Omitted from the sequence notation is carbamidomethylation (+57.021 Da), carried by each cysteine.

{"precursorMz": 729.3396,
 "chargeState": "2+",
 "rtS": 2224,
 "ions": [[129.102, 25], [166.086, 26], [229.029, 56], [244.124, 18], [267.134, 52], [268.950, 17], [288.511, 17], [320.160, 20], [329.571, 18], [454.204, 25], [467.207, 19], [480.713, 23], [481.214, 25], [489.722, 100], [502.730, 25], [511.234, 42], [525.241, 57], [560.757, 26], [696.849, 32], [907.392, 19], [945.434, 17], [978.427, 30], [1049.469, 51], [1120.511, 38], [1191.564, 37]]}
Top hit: TGSQHGPQNAAAATF - 99%
Molecular formula: C61H92N20O22; Calculated mass: 1456.6695 Da; From protein: Catenin delta-2 (CTNND2, Q9UQB3); Protein positions: 472-486; Measured neutral mass: 1456.665 Da; Residues whose order the peaks leave open: T1-H5, G6-N9
Ion assignments: 166.09 -> y1 | 267.13 -> y2 | 320.16 -> y3-H2O | 454.20 -> b9 2+ | 480.71 -> b10-H2O 2+ | 481.21 -> b10-NH3 2+ | 489.72 -> b10 2+ | 511.23 -> b5 | 525.24 -> b11 2+ | 560.76 -> b12 2+ | 907.39 -> b9 | 978.43 -> b10 | 1049.47 -> b11 | 1120.51 -> b12 | 1191.56 -> b13

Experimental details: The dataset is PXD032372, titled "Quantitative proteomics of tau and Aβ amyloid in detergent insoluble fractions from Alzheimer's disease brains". The sample is from Homo sapiens. Conditions of this sample: material: frontal cortex; clinical group: Alzheimer's disease. Proteins were proteolysed with trypsin. Instrument: Orbitrap Eclipse, HCD.